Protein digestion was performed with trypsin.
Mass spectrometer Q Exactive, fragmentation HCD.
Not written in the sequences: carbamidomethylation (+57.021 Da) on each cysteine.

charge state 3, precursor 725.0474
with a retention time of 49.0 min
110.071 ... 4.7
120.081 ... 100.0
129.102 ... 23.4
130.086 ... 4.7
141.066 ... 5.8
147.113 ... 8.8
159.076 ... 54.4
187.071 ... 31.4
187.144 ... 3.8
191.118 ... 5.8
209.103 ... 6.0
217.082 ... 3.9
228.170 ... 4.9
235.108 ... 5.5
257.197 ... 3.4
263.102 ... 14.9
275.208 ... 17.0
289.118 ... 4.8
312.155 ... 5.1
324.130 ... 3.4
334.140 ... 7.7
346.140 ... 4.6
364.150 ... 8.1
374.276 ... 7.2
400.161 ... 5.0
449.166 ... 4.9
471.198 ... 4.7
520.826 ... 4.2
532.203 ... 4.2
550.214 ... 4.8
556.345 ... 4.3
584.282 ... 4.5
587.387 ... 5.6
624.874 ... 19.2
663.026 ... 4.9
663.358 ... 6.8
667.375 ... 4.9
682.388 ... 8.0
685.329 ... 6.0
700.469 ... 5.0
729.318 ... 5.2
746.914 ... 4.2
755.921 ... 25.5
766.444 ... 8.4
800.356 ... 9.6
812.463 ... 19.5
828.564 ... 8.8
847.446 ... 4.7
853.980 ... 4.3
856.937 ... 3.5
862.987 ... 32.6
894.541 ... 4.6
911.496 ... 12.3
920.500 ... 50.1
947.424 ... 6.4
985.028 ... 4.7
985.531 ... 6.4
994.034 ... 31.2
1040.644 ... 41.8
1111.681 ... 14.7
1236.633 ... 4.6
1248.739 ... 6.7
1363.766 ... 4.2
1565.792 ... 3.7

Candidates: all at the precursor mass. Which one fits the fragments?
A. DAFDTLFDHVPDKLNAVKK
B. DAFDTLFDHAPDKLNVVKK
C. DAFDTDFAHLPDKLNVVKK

Choice B (DAFDTLFDHAPDKLNVVKK).

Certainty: secure
Peak assignments:
110.07,imm H
120.08,imm F
129.10,y1-H2O
130.09,y1-NH3
147.11,y1
159.08,a2
187.07,b2
209.10,int(HA)
217.08,int(DT)
228.17,int(VK)
235.11,int(FD-CO)
257.20,y2-H2O
263.10,int(FD)
275.21,y2
324.13,int(DHA)
334.14,b3
346.14,int(FDT-H2O)
364.15,int(FDT)
374.28,y3
400.16,int(FDH)
449.17,b4
471.20,int(FDHA)
520.83,y9++
532.20,b5-H2O
550.21,b5
556.35,y10++
587.39,y5
624.87,y11++
663.03,y17+++
663.36,y17+++ M+1
667.38,int(PDKLNV)
682.39,y12++
700.47,y6
746.91,y13-H2O++
755.92,y13++
812.46,y14++
828.56,y7
853.98,y15-H2O++
862.99,y15++
911.50,y16-H2O++
920.50,y16++
985.03,y17-H2O++
985.53,y17-H2O++ M+1
994.03,y17++
1040.64,y9
1111.68,y10
1248.74,y11
1363.77,y12